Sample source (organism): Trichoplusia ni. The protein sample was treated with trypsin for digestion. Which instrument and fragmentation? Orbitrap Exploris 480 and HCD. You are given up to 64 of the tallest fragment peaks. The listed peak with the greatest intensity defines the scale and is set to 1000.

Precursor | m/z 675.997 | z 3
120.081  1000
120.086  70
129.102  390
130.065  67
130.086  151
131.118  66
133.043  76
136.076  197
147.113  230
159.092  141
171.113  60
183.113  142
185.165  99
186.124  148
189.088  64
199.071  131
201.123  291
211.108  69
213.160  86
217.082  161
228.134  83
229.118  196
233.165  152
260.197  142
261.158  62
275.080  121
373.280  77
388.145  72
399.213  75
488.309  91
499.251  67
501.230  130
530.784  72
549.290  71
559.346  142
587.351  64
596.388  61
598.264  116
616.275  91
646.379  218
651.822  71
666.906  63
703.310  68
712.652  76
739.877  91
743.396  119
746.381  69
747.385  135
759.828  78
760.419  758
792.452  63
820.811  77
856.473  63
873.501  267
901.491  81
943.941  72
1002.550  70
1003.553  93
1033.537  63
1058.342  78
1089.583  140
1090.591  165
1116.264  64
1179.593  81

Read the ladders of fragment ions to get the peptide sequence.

The 3+ precursor at m/z 675.997 corresponds to a neutral mass of 2024.969 Da.

y series, read from the C-terminus, beginning at water plus a proton (19.018):
y1 147.113: +128.095 = K
y2 260.197: +113.084 = L/I
y3 373.280: +113.083 = L/I
y4 488.309: +115.029 = D
y5 559.346: +71.037 = A
y6 646.379: +87.033 = S
y7 760.419: +114.040 = N
y8 873.501: +113.082 = L/I
y9 1002.550: +129.049 = E
y10 1089.583: +87.033 = S
Gap between the last y ion and the whole peptide (MH+): 936.39 = a gap that this step does not resolve

b series, read from the N-terminus, beginning at a proton (1.007):
b2 229.118: +228.111 = maybe D + L/I, or E + V, or M + P; order not shown
b(n) 616.275: +387.157 = a gap that this step does not resolve
b(n) 703.310: +87.035 = S

From b 703.310, y 1089.583 and the neutral mass: 234.09 = maybe A + Y, or F + S; order not shown

These singly charged ions give only part of the sequence: [gap 228.111][gap 387.157]S[gap 234.09]SELNSADLLK. L stands for leucine or isoleucine, which have the same mass.

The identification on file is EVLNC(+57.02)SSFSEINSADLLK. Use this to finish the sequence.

- EV: calculated 228.111, observed 228.111
- LNC(+57.02): calculated 387.158, observed 387.157
- SF: calculated 234.100, observed 234.09
The peptide's calculated mass is 2024.972 Da.

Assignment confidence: 0.99
Matched peaks: 120.081 immonium F, 760.419 y7, 129.102 y1-H2O, 201.123 a2, 873.501 y8, 147.113 y1, 646.379 y6, 229.118 b2, 1090.591 y10 isotope, 217.082 int SE, 130.086 y1-NH3, 559.346 y5, 260.197 y2, 1089.583 y10, 199.071 int SE-H2O, 275.080 int NC(+57.02), 743.396 y7-NH3, 598.264 b5-H2O, 185.165 int VL-CO, 616.275 b5, 488.309 y4, 213.160 int VL, 228.134 int LN, 373.280 y3, 133.043 immonium C(cam), 388.145 int NSAD, 1002.550 y9, 211.108 b2-H2O, 703.310 b6, 189.088 int SE-CO, 856.473 y8-NH3